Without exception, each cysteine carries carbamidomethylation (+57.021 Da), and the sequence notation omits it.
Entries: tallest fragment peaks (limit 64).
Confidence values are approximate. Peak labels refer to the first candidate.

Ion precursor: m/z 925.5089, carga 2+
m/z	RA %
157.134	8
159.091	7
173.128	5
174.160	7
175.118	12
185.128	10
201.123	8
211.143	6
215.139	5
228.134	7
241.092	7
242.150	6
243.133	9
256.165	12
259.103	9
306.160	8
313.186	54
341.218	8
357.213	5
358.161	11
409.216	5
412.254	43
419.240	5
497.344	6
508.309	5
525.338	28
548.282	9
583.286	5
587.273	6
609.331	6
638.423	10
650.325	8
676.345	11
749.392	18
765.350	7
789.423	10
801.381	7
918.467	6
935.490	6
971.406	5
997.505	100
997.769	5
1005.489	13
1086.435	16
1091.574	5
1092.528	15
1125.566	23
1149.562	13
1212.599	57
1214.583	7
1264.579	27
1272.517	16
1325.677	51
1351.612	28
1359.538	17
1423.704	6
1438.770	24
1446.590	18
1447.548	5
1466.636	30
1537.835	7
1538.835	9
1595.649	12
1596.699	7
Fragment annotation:
175.12 → y1 +R
409.22 → y3 +AY
801.38 → y6 +TYQ
997.51 → y8 +PV
1125.57 → y9 +Q
1212.60 → y10 +S
1325.68 → y11 +L
1438.77 → y12 +I
1537.84 → y13 +V
185.13 → b2 +AL
313.19 → b3 +Q
412.25 → b4 +V
525.34 → b5 +I
638.42 → b6 +L
508.31 → b5-17
157.13 → a2
497.34 → a5
173.13 → internal LS-28
201.12 → internal LS
228.13 → internal QV
242.15 → internal LQ
341.22 → internal LQV
1538.84 → y13 M+1
Likeliest peptide: ALQVILSQPVTYQAYR, 99%
Monoisotopic mass: 1849.0098 Da; Stretches of unproven order: A1-L2, P9-V10, T11-Q13, A14-Y15

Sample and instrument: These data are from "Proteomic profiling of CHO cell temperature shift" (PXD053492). The specimen is from Cricetulus griseus. Recorded for this sample: strain: CHO-K1 (monoclonal antibody producing); material: cells; medium: SFM-II; treatment: temperature shift to 31 °C. Proteins were digested with trypsin. These are HCD spectra acquired on Orbitrap Eclipse.